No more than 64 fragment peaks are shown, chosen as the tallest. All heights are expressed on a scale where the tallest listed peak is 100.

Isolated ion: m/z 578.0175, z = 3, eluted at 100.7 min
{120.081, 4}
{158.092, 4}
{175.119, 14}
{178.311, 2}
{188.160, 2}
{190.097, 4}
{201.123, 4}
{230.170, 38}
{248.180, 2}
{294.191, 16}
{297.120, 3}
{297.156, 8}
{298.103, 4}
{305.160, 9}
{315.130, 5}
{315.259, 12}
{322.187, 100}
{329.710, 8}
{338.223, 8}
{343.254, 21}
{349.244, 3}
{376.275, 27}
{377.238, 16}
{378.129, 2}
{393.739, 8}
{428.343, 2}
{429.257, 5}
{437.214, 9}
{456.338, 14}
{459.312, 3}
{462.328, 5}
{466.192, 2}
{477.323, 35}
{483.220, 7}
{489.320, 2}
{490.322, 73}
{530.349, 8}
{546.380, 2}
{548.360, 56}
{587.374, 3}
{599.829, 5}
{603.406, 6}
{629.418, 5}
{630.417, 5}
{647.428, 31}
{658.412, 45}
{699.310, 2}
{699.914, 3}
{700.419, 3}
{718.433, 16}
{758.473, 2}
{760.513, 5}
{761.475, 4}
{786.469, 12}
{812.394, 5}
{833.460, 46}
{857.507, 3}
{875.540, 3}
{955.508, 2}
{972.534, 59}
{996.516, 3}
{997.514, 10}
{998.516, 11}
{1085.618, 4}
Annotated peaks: 376.275 (y1 +K[TMT6plex]), 477.323 (y2 +T), 548.360 (y3 +A), 647.428 (y4 +V), 760.513 (y5 +I), 875.540 (y6 +D), 377.238 (b1 +[TMT6plex]-F), 490.322 (b2 +L), 587.374 (b3 +P), 658.412 (b4 +A), 786.469 (b5 +Q), 857.507 (b6 +A), 972.534 (b7 +D), 1085.618 (b8 +I), 459.312 (y2-H2O), 530.349 (y3-H2O), 629.418 (y4-H2O), 955.508 (b7-NH3), 349.244 (a1), 462.328 (a2), 630.417 (a4), 758.473 (a5), 297.156 (int. PAQ), 315.130 (int. QAD), 483.220 (int. PAQAD), 120.081 (immonium F), 230.170 (whole tag)
Leading candidate: [TMT6plex]-FLPAQADIVATK[TMT6plex]
Match confidence: confident
Monoisotopic mass: 1731.0337 Da | Share of listed intensity explained: 56% | Organism: Mus musculus | Precursor neutral mass: 1731.031 Da | Order not shown by the fragments: none

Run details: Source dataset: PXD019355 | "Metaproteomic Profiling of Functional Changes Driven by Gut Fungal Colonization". Sample: Mus musculus. Recorded for this sample: material: jejunal tissue. enzyme=trypsin. Note that the data were acquired on Orbitrap Fusion Lumos with HCD fragmentation.